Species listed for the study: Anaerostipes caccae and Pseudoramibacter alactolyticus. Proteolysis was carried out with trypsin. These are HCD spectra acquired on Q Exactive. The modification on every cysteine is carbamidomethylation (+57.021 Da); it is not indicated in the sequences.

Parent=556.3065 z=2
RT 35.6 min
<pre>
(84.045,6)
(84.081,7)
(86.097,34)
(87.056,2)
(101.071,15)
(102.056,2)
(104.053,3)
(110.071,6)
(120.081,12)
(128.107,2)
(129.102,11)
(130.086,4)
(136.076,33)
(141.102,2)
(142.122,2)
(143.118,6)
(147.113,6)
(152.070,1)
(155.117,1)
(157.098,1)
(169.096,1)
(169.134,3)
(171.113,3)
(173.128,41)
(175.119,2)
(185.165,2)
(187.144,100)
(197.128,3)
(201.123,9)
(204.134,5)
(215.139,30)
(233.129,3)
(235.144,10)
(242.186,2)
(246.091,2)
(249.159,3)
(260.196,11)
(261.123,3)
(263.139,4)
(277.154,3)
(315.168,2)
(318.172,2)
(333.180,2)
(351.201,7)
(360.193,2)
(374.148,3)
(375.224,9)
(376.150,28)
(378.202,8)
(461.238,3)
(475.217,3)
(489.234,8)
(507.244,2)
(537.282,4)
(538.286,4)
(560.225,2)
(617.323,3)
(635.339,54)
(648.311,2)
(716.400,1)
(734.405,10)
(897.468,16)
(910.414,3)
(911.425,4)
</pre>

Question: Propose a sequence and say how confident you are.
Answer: TLYVPYDLK, probability 99%

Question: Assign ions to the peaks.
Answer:
m/z 84.081: imm(K-17)
m/z 86.097: imm(L/I)
m/z 129.102: y1-18
m/z 130.086: y1-17
m/z 136.076: imm(Y)
m/z 147.113: y1
m/z 187.144: a2
m/z 197.128: b2-18
m/z 215.139: b2
m/z 233.129: internal PY-28
m/z 235.144: internal YV-28
m/z 242.186: y2-18
m/z 249.159: internal LY-28
m/z 260.196: y2
m/z 261.123: internal PY
m/z 263.139: internal YV
m/z 277.154: internal LY
m/z 318.172: y5^2+
m/z 360.193: b3-18
m/z 375.224: y3
m/z 376.150: internal PYD
m/z 378.202: b3
m/z 475.217: internal VPYD
m/z 489.234: internal PYDL
m/z 538.286: y4
m/z 617.323: y5-18
m/z 635.339: y5
m/z 716.400: y6-18
m/z 734.405: y6
m/z 897.468: y7

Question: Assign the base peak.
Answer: mz=187.144; ion=a2; description=the first 2 residues (TL), charge 1+, minus CO

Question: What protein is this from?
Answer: Transcriptional regulator, LacI family (HMP0721_0560, E6MEX7, Pseudoramibacter alactolyticus), residues 318 to 326.